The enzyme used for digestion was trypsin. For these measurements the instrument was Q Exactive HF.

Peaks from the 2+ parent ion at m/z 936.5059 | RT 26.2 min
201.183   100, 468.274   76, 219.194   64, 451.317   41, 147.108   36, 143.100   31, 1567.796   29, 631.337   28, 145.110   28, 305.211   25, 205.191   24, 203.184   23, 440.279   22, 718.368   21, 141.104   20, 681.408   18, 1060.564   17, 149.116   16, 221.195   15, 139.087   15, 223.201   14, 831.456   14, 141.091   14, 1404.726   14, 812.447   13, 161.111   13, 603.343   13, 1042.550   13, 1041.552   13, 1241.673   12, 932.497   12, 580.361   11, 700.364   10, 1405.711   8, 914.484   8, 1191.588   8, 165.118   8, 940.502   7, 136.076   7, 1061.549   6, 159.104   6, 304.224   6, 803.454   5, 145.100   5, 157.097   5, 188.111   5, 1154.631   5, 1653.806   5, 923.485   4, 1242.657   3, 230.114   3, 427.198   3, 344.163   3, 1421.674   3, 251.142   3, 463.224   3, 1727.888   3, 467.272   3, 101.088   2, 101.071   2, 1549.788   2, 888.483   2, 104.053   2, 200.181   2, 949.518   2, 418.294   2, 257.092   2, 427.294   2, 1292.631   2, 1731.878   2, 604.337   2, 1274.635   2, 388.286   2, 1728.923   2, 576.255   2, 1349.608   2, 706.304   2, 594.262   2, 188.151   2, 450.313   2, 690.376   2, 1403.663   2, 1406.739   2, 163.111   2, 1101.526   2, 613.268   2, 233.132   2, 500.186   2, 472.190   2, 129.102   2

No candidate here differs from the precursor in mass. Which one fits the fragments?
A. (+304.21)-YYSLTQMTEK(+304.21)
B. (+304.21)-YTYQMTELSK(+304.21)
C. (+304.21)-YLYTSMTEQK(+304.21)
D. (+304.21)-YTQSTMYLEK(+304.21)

Which one? A, (+304.21)-YYSLTQMTEK(+304.21). The number of matched b and y ions is 18 for A, 4 for B, 6 for C and 6 for D.

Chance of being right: 0.99
Peak labels: imm. Q at 101.071, imm. M at 104.053, imm. Y at 136.076, int. TQ at 230.114, whole tag at 305.211, a1 at 440.279, y1 at 451.317, b1 at 468.274, y2 at 580.361, a2 at 603.343, b2 at 631.337, y3 at 681.408, a3 at 690.376, b3-H2O at 700.364, b3 at 718.368, a4 at 803.454, y4 at 812.447, b4 at 831.456, b5-H2O at 914.484, y5-NH3 at 923.485, b5 at 932.497, y5 at 940.502, y6 at 1041.552, b6-H2O at 1042.550, b6 at 1060.564, y7 at 1154.631, b7 at 1191.588, y8 at 1241.673, b8-H2O at 1274.635, b8 at 1292.631, b9-H2O at 1403.663, y9 at 1404.726, b9 at 1421.674